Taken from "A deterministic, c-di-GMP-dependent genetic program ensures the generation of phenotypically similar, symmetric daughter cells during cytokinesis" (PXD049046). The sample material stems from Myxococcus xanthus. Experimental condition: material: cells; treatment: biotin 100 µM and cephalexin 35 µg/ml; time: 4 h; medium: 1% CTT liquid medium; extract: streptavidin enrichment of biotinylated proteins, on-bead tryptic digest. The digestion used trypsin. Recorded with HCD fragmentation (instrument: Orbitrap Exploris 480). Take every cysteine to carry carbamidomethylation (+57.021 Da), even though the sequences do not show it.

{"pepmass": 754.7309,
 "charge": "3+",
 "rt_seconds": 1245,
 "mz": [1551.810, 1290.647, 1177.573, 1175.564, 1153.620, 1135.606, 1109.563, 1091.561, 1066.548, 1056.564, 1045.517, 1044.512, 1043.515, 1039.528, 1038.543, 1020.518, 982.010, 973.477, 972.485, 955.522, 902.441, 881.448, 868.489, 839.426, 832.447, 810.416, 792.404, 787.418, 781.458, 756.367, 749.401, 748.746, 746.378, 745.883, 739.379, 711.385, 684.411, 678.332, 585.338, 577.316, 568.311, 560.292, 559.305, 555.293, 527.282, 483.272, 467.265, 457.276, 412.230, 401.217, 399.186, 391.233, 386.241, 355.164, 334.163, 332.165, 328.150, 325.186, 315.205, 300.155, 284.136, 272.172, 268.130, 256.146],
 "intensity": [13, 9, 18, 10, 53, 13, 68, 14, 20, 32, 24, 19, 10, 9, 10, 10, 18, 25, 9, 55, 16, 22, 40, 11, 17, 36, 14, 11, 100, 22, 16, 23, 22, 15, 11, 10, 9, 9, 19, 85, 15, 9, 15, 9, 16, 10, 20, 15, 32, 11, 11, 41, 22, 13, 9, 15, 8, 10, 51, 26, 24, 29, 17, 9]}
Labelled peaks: 315.21 [y3 +PAK]; 386.24 [y4 +A]; 457.28 [y5 +A]; 585.34 [y6 +Q]; 684.41 [y7 +V]; 781.46 [y8 +P]; 391.23 [y8++]; 868.49 [y9 +S]; 955.52 [y10 +S]; 1056.56 [y11 +T]; 1153.62 [y12 +P]; 577.32 [y12++]; 1551.81 [y16]; 982.01 [y19++ +PWK]; 300.16 [b3 +LDA]; 711.39 [b6 +PWK]; 1038.54 [b9 +PET]; 1109.56 [b10 +A]; 555.29 [b10++]; 839.43 [b16++]; 568.31 [y6-NH3]; 1039.53 [y11-NH3]; 1135.61 [y12-H2O]; 1066.55 [y21-NH3++]; 1020.52 [b9-H2O]; 1091.56 [b10-H2O]; 1290.65 [b12-NH3]; 325.19 [internal-PVQ]; 328.15 [internal-PET]; 399.19 [internal-PETA]; 467.27 [internal-PVQAA]; 483.27 [internal-APWK]; 739.38 [internal-PWKPET]
Sequence: LDAPWKPETAPTSSPVQAAPAK
How sure: 0.99
Elemental formula: C102H160N26O32; Precursor mass error: +0.7 ppm; Share of listed intensity explained: 61%; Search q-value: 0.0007; Source protein: WD domain G-beta repeat/PBS lyase HEAT-like repeat protein (MXAN_0142, Q1DFZ8); Protein positions: 1204-1225; Specificity: one end was not made by the enzyme; Stretches of unproven order: L1-A3, P4-K6, P7-T9, P20-K22